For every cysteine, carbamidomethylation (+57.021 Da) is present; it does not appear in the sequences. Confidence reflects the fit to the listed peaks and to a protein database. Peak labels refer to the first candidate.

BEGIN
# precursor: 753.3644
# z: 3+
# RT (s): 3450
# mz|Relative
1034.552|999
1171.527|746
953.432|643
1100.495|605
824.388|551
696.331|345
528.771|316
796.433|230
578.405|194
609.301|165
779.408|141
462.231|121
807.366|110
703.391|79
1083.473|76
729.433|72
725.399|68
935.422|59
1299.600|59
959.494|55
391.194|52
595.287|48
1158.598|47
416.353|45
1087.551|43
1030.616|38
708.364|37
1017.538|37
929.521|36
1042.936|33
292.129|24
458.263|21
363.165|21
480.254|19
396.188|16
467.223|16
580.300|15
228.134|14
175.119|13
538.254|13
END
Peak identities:
* 175.119 = y1 +R
* 391.194 = y3 +SE
* 462.231 = y4 +A
* 609.301 = y5 +F
* 696.331 = y6 +S
* 824.388 = y7 +Q
* 953.432 = y8 +E
* 1100.495 = y9 +F
* 1171.527 = y10 +A
* 1299.600 = y11 +Q
* 228.134 = b3 +AGV
* 725.399 = b8
* 796.433 = b9 +A
* 959.494 = b10 +Y
* 1087.551 = b11 +Q
* 1158.598 = b12 +A
* 807.366 = y7-NH3
* 935.422 = y8-H2O
* 1083.473 = y9-NH3
* 396.188 = b5-NH3
* 467.223 = b6-NH3
* 595.287 = b7-NH3
* 708.364 = b8-NH3
* 779.408 = b9-NH3
* 292.129 = int(YQ)
* 363.165 = int(AYQ)
Best match: AGVANAQLAYQAFEQSFASER, almost certain, 99%
PTMs: none
Bonds covered: 13 of 20
Neutral mass: 2257.071 Da
Residues whose order the peaks leave open: A1-V3, A4-L8, S19-E20

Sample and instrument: The sample comes from Clavibacter nebraskensis NCPPB 2581. Recorded for this sample: material: bacterial secretome; strain: DOAB232 (weakly aggressive); medium: tomato xylem sap (non-host). Proteins were proteolysed with trypsin. Measurements were performed with Q Exactive as the instrument.